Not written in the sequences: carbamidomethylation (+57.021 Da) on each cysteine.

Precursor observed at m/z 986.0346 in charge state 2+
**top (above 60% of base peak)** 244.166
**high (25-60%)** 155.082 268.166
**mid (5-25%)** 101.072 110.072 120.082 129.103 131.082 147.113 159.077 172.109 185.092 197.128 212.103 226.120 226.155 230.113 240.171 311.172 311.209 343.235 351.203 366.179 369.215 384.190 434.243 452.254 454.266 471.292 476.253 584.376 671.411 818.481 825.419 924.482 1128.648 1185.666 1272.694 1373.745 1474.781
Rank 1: SAAPGLTTSGPNVFSLQVPK
Probability correct: 99%
Other candidates: none
Modifications: none
Chemical formula: C88H143N23O28
Calculated monoisotopic mass: 1970.0473 Da
Mass error: +3.7 ppm
Matched intensity: 82%
Organism: Neurospora crassa
Precursor neutral mass: 1970.055 Da
Ions assigned:
101.072 imm. Q
120.082 imm. F
129.103 y1-H2O
131.082 a2
147.113 y1
155.082 internal-PG
159.077 b2
197.128 internal-VP
212.103 b3-H2O
226.120 internal-APG
226.155 y2-H2O
230.113 b3
244.166 y2
268.166 internal-PGL
311.172 internal-PNV
343.235 y3
366.179 b5-H2O
369.215 internal-PGLT
384.190 b5
454.266 y4-NH3
471.292 y4
476.253 internal-FSLQ
584.376 y5
671.411 y6
818.481 y7
825.419 b10-H2O
1128.648 y10
1185.666 y11
1272.694 y12
1373.745 y13
1474.781 y14

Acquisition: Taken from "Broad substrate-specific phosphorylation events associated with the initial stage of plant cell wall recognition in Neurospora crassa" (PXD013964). Derived from Neurospora crassa. Sample details: strain: FGSC 2489; genotype: wild type; medium: Vogel's salts, pre-grown on 2% sucrose; treatment: D-xylose; dose: 2 mM; time: 2 minute. The proteins underwent trypsin digestion. Mass spectrometer: Q Exactive.